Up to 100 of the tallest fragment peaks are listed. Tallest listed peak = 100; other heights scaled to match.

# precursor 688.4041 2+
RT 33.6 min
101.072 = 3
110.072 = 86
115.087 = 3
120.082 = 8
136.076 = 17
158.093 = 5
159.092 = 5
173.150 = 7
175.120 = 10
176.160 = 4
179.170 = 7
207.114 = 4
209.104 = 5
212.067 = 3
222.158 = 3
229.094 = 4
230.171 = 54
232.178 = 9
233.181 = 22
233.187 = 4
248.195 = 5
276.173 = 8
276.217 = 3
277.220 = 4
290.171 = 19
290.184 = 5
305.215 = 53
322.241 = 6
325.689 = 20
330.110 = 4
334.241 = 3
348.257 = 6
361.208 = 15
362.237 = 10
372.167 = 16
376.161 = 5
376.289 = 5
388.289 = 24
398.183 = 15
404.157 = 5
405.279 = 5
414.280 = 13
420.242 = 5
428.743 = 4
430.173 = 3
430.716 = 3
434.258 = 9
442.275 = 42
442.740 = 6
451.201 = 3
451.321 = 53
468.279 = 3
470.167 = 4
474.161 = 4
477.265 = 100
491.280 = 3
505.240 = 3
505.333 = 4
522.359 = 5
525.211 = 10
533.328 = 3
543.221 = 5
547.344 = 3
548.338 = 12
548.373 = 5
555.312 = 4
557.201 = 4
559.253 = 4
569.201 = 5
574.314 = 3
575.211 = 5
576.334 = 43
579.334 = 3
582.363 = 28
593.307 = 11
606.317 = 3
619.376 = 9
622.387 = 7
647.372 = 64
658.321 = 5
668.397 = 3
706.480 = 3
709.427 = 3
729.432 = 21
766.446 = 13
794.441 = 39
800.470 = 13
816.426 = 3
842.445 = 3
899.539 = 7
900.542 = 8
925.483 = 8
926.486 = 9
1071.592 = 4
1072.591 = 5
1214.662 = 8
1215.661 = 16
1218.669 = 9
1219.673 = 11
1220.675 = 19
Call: [TMTpro]-GDVAFMK[TMTpro] - secure, 99%
Monoisotopic mass: 1374.7827 Da | Error: +8.0 ppm | Matched intensity: 42% | Bond coverage: 6 of 6 | Protein: Inhibitor of carbonic anhydrase (Inhca, Q9DBD0) | Location: 550-556 | Protein's organism: Mus musculus
What each peak is:
451.32  y1
582.36  y2
729.43  y3
800.47  y4
899.54  y5
362.24  b1
477.27  b2
576.33  b3
647.37  b4
794.44  b5
925.48  b6
334.24  a1
548.34  a3
619.38  a4
766.45  a5
120.08  Imm-F
305.22  whole tag
900.54  y5+i
926.49  b6+i

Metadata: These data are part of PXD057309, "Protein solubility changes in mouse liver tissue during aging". The sample is from Mus musculus. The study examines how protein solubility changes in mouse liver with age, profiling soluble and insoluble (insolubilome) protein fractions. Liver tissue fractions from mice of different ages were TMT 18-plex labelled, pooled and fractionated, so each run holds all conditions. Conditions of this sample: run type: fraction series; material: liver; fraction: 48. Protease used: trypsin. Spectra from Orbitrap Exploris 480, fragmentation method HCD.